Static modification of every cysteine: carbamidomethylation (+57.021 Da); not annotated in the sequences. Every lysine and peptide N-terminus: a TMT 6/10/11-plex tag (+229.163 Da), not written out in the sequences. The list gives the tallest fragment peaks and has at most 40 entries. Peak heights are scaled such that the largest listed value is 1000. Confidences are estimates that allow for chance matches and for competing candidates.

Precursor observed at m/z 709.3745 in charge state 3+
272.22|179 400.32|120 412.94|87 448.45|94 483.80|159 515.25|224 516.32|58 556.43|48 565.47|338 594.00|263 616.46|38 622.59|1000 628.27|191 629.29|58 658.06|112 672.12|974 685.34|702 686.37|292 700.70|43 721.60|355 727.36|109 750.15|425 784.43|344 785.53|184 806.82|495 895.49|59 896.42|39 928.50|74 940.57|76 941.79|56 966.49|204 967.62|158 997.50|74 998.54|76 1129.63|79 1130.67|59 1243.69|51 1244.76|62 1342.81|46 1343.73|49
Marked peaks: 272.22 -> y2; 400.32 -> y3; 412.94 -> b6(2+); 448.45 -> b7(2+); 483.80 -> b8(2+); 515.25 -> y4; 516.32 -> y4 isotope; 556.43 -> b9-H2O(2+); 565.47 -> b9(2+); 594.00 -> b10(2+); 616.46 -> y12(2+); 622.59 -> b11(2+); 628.27 -> y5; 629.29 -> y5 isotope; 672.12 -> b12(2+); 685.34 -> y6; 686.37 -> y6 isotope; 700.70 -> y14(2+); 721.60 -> b13(2+); 727.36 -> b5; 750.15 -> b14(2+); 784.43 -> y7; 785.53 -> y7 isotope; 806.82 -> b15(2+); 895.49 -> b7; 896.42 -> b7 isotope; 940.57 -> y9; 966.49 -> b8; 967.62 -> b8 isotope; 997.50 -> y10; 1129.63 -> b9; 1130.67 -> b9 isotope; 1243.69 -> b11; 1342.81 -> b12
Best candidate: GPVEDPAAYGGVVGIDQPR
Confidence in the match: 99%
Next best: nothing close
Molecular formula: C91[13C]4H149N24[15N]O30
Calculated monoisotopic mass: 2125.1007 Da
Precursor mass error: +0.5 ppm
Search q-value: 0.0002
Protein match: Man1/Src1-like C-terminal domain-containing protein (PAPYR_8339, A0ABQ8UGJ0)
Protein positions: 767-785
Taxon: Paratrimastix pyriformis
Observed mass: 2125.102 Da
Order not shown by the fragments: G1-D5, P18-R19

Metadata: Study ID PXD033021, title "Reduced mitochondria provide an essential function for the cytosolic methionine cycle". The origin of the sample is Paratrimastix pyriformis. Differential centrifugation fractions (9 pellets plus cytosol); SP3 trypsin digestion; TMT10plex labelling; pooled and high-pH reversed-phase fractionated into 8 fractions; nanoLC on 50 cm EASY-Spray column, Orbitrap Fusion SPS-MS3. Experimental condition: material: cells; tmt channels: differential centrifugation subcellular fractions (LOPIT). Cleaved with trypsin. Acquired on Orbitrap Fusion with CID. MS2 resolution: low (0.5 m/z tolerance).